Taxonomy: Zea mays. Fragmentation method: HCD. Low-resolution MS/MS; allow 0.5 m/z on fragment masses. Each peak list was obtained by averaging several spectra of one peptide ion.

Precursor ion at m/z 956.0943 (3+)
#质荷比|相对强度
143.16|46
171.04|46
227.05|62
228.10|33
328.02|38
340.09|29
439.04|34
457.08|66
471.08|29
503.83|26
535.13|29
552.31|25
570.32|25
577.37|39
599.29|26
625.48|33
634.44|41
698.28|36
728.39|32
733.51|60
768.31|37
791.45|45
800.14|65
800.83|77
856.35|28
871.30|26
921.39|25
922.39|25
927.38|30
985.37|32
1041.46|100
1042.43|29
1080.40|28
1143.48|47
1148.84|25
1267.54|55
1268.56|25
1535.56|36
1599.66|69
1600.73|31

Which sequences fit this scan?
  VAGTQINKDNPEPDDEGTEQEM[Oxidation]GTFK [99%]

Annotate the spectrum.
- 143.16: a2
- 171.04: b2
- 227.05: y4++
- 457.08: b5
- 552.31: b6-H2O
- 570.32: b6
- 599.29: y5
- 634.44: b12++
- 728.39: y6 or y19+++
- 800.14: y14++
- 856.35: y7
- 927.38: b9
- 985.37: y8
- 1041.46: b10
- 1042.43: b10 isotope
- 1143.48: y10
- 1148.84: y20++
- 1267.54: b12
- 1268.56: b12 isotope
- 1599.66: y14
- 1600.73: y14 isotope

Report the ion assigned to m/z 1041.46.
The annotation at m/z 1041.46 is b10, which stands for the first 10 residues (VAGTQINKDN), charge 1+.